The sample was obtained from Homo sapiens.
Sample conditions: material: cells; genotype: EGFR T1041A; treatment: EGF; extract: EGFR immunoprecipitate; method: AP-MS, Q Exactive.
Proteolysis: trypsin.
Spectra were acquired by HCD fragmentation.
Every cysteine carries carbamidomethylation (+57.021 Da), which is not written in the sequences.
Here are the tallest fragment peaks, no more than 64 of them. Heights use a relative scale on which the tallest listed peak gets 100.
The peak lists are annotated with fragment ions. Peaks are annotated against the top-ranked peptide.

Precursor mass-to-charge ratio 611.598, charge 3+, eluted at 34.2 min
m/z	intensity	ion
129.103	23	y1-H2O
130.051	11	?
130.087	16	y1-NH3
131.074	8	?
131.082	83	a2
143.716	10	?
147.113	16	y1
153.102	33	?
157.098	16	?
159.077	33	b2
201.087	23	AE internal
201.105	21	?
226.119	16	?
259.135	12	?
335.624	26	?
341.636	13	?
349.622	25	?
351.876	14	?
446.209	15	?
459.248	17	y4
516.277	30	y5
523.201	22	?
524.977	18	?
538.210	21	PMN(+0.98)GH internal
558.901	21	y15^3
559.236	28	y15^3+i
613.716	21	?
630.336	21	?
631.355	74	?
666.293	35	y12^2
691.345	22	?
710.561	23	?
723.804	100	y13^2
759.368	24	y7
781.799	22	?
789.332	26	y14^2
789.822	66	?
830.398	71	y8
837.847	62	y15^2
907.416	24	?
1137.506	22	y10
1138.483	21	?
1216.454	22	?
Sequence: SAPMN(+0.98)GHCFAENGPSQK [99%]
Modified residues: deamidation on N5
Source protein: ERBB receptor feedback inhibitor 1 (ERRFI1, Q9UJM3)
Residues: 73-89
Neutral mass: 1831.772 Da